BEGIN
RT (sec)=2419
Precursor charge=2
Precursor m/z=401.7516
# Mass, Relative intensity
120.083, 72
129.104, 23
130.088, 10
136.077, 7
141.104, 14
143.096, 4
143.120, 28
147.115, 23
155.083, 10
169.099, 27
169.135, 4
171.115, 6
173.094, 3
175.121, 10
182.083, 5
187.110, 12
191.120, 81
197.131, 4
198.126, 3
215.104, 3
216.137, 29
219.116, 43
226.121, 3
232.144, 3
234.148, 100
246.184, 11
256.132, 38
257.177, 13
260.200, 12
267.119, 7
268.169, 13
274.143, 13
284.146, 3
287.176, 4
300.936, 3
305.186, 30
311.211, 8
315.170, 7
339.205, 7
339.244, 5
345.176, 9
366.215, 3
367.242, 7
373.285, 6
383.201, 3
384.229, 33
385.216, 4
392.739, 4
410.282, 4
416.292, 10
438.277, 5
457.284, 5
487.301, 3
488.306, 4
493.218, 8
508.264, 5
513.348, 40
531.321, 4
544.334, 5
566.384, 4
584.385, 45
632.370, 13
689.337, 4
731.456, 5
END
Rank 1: AFAPGIVK
Confidence in the match: 99%
Modified residues: none
Calculated mass: 801.4749 Da
Mass error: +17.1 ppm
Matched intensity: 43%
Backbone bonds with an ion: 6 of 7
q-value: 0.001
Precursor neutral mass: 801.489 Da
Peptide ends: one end was not made by the enzyme
Order not shown by the fragments: G5-I6
Annotation:
- 191.120: a2
- 120.083: immonium F
- 584.385: y6
- 219.116: b2
- 513.348: y5
- 129.104: y1-H2O
- 147.115: y1
- 268.169: internal PGI
- 257.177: y5^2+
- 246.184: y2
- 416.292: y4
- 130.088: y1-NH3
- 339.205: internal APGI
- 731.456: y7
- 226.121: internal APG

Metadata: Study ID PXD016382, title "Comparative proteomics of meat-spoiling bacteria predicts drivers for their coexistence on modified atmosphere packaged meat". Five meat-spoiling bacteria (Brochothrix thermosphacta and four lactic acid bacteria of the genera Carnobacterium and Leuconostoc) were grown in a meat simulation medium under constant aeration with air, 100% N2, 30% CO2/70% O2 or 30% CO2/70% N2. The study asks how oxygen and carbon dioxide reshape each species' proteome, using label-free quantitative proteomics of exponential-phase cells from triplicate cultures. Recorded for this sample: material: bacterial cells; medium: meat simulation medium; time: exponential growth phase. Digestion of the proteins employed trypsin. Setup: Q Exactive HF-X, HCD.